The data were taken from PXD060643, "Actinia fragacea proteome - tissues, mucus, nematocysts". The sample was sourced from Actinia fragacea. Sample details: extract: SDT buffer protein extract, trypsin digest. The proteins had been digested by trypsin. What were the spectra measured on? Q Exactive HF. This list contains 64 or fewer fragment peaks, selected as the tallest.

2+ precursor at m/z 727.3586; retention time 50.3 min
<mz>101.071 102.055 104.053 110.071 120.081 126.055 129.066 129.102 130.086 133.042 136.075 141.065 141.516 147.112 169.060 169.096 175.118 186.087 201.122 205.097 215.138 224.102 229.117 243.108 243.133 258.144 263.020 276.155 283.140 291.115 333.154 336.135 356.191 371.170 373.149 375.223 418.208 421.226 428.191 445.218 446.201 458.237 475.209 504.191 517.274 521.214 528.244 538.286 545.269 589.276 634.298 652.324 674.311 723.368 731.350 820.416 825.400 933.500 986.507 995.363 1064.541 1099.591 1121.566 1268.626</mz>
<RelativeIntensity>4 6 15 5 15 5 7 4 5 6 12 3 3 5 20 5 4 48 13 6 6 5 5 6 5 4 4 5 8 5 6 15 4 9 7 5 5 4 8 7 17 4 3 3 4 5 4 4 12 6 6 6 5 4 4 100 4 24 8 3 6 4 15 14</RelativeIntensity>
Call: GQFGMIPANYVEK
Conf.: almost certain
Chemical formula: C66H100N16O19S
Theoretical neutral mass: 1452.7071 Da
Precursor mass error: -3.1 ppm
Protein: LIM and SH3 domain protein Lasp-like (LOC116300074, A0A6P8IDY0)
Peptide ends: one end was not made by the enzyme
Order not shown by the fragments: G1-Q2
Assignments: 101.071 immonium Q, 102.055 immonium E, 104.053 immonium M, 120.081 immonium F, 129.102 y1-H2O, 130.086 y1-NH3, 136.075 immonium Y, 147.112 y1, 169.060 b2-NH3, 169.096 int. PA, 186.087 b2, 201.122 int. VE-CO, 205.097 int. FG, 229.117 int. VE, 258.144 y2-H2O, 276.155 y2, 283.140 int. PAN, 333.154 b3, 336.135 int. FGM, 373.149 b4-NH3, 375.223 y3, 446.201 int. PANY, 504.191 b5-NH3, 521.214 b5, 538.286 y4, 545.269 int. PANYV, 634.298 b6, 652.324 y5, 674.311 int. PANYVE, 723.368 y6, 731.350 b7, 820.416 y7, 933.500 y8, 1064.541 y9, 1121.566 y10, 1268.626 y11